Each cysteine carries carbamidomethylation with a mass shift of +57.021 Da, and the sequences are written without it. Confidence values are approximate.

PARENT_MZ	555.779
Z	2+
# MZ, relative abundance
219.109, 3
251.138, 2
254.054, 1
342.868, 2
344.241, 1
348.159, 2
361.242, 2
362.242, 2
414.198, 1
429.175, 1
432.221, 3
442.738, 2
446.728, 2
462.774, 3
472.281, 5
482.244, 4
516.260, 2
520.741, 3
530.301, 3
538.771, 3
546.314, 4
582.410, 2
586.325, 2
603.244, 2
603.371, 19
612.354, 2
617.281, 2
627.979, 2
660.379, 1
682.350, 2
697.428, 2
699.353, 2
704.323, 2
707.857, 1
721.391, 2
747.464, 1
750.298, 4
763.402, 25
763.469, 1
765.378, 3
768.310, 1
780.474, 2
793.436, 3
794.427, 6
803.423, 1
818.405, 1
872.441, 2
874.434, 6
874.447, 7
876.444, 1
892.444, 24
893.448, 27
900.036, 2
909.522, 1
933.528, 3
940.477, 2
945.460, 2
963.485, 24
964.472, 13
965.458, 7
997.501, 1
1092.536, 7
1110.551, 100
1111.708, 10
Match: FAECLEK[hydroxyisobutyryl]K, probability 0.75; else FAECLEKK[hydroxyisobutyryl], probability 0.15
Too few site-determining ions to place the modification firmly.
From protein: Serine/arginine repetitive matrix protein 1 (Srrm1, Q52KI8) | Precursor neutral mass: 1109.543 Da
What each peak is (best match): 219.109 b2; 348.159 b3; 361.242 y2; 446.728 y6++; 472.281 y3-H2O; 482.244 y7++; 603.371 y4; 763.402 y5; 874.434 y6-H2O; 892.444 y6; 893.448 y6 isotope; 945.460 y7-H2O; 963.485 y7; 1110.551 precursor

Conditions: The sample under study is from Mus musculus. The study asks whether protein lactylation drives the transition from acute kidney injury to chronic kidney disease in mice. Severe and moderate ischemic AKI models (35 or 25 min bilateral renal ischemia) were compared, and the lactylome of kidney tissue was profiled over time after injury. Experimental condition: material: kidney. The proteins were cleaved with trypsin. What were the spectra measured on? timsTOF Pro. Multiply charged fragments may be listed at their singly charged m/z, since the data were charge-deconvoluted.